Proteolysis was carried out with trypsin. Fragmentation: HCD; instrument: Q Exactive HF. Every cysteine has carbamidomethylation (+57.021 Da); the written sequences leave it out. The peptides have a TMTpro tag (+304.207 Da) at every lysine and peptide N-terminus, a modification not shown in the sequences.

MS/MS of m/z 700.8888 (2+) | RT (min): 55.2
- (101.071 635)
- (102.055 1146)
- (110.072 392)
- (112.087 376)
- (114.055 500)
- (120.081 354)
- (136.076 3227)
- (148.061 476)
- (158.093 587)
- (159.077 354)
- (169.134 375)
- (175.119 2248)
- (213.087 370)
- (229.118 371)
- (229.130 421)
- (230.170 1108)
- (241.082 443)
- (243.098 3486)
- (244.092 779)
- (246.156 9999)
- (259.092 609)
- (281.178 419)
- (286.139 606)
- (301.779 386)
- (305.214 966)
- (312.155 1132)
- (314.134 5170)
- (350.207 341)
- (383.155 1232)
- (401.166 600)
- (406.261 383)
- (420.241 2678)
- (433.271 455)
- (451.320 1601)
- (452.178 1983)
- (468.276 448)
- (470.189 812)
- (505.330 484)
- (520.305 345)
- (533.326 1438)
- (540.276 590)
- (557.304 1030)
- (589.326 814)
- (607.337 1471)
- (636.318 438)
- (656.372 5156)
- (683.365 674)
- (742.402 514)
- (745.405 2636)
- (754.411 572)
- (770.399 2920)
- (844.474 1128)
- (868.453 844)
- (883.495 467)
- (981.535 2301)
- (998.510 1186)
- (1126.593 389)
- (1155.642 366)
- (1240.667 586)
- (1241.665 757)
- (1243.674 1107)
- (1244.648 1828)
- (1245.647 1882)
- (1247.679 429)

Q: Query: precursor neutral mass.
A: The neutral mass is 1399.763 Da, from (m/z − 1.00728) × 2.

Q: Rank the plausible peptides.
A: DLPDVPVDAR, probability 99%

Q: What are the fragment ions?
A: 112.087 is R-NH3 immonium; 158.093 is y1-NH3; 175.119 is y1; 229.130 is y2-NH3; 246.156 is y2; 286.139 is internal VDA; 305.214 is cleaved tag; 312.155 is internal PDV; 420.241 is b1; 505.330 is a2; 533.326 is b2; 540.276 is y5-NH3; 557.304 is y5; 656.372 is y6; 745.405 is b4; 844.474 is b5; 868.453 is y8; 981.535 is y9

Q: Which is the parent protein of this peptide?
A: Small ribosomal subunit protein mS29 (At1g16870, A0A654EAI6), residues 415 to 424; it is shared, with other genes numbering 2.

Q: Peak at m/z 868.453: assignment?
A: At m/z 868.453 the ion is y8, which denotes the last 8 residues (PDVPVDAR), charge 1+.